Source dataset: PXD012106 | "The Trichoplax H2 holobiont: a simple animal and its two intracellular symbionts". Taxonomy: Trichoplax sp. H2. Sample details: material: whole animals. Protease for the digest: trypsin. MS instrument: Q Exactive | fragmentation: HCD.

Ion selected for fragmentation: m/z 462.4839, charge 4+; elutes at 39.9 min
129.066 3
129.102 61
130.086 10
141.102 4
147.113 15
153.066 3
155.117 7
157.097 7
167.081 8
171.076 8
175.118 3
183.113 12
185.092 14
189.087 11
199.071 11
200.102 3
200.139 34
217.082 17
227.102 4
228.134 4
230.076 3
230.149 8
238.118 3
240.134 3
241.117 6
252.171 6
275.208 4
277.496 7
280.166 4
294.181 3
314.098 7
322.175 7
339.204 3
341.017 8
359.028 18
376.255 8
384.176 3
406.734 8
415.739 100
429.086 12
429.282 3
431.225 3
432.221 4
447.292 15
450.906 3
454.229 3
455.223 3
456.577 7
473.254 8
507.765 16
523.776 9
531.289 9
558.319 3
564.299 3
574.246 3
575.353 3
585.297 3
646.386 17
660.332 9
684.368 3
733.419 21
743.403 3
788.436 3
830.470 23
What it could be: {"NLKDNTDTDPSAQATKK": 0.99}
Elemental formula: C75H127N23O31
Theoretical neutral mass: 1845.9068 Da
Cleavages seen: 12 of 16
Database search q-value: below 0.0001
Measured neutral mass: 1845.906 Da
Residues the ladder does not order: N1-L2, K3-N5, T6-D7
Peak identities: y1-H2O 129.102, y1-NH3 130.086, y1 147.113, int PS-CO 157.097, int PS-H2O 167.081, int PS 185.092, int TD-CO 189.087, int TD-H2O 199.071, int AQ 200.102, a2 200.139, int TD 217.082, b2 228.134, int DN 230.076, int TK 230.149, y2 275.208, y8+++ 277.496, b3-NH3 339.204, y3 376.255, y8-H2O++ 406.734, y8++ 415.739, y4-H2O 429.282, y4 447.292, b4-NH3 454.229, int PSAQA 455.223, y9++ 473.254, y10++ 523.776, y5-NH3 558.319, y5 575.353, b5 585.297, y6 646.386, y7 733.419, y8 830.470